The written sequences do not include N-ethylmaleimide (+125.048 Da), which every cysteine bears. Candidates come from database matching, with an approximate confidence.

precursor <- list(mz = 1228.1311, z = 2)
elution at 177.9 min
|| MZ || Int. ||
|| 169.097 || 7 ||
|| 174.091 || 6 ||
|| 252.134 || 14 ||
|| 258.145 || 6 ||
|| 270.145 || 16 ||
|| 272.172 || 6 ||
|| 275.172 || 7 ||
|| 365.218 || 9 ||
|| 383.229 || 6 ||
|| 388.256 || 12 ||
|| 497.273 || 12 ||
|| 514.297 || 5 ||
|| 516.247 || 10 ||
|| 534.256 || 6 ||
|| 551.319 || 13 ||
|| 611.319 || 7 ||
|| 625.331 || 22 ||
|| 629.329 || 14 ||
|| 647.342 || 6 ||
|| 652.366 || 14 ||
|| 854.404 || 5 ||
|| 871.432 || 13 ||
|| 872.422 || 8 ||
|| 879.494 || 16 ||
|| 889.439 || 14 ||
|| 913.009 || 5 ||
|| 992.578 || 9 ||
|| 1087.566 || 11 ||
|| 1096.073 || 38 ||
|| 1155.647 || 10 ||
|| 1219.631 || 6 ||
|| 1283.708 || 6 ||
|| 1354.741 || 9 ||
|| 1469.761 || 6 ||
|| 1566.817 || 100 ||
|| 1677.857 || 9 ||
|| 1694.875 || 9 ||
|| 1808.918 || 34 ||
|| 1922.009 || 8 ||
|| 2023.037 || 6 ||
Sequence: YTPATINQPDAQYINLTYLQK
Confidence: very strong, 99%
Mods: none | Formula: C112H171N27O35 | Precursor mass error: +1.9 ppm | Intensity explained: 90% | Bonds covered: 16 of 20 | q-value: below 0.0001 | Precursor neutral mass: 2454.248 Da | Order taken from the database: Y1-T2, P3-A4, N15-L16, Q20-K21
What each peak is: internal-PA (169.097), internal-TPA-H2O (252.134), y2-NH3 (258.145), internal-TPA (270.145), y2 (275.172), internal-PATI (383.229), y3 (388.256), internal-PATIN (497.273), b5-H2O (516.247), b5 (534.256), y4 (551.319), internal-PATINQ (625.331), b6-H2O (629.329), b6 (647.342), y5 (652.366), b8-H2O (871.432), b8-NH3 (872.422), y7 (879.494), b8 (889.439), y8 (992.578), y19-NH3²⁺ (1087.566), y19²⁺ (1096.073), y9 (1155.647), y10 (1283.708), y11 (1354.741), y12 (1469.761), y13 (1566.817), y14-NH3 (1677.857), y14 (1694.875), y15 (1808.918), y16 (1922.009), y17 (2023.037)

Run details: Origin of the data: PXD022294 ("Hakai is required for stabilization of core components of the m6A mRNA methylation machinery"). The sample analysed here came from Drosophila melanogaster. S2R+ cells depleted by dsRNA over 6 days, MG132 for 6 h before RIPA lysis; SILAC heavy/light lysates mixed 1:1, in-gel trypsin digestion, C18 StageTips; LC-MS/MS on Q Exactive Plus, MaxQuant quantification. Sample conditions: strain: S2R+; material: cells; genotype: control knockdown (lacZ dsRNA). For digestion, trypsin was used. The mass spectrometer used was Q Exactive Plus, with HCD as the fragmentation method.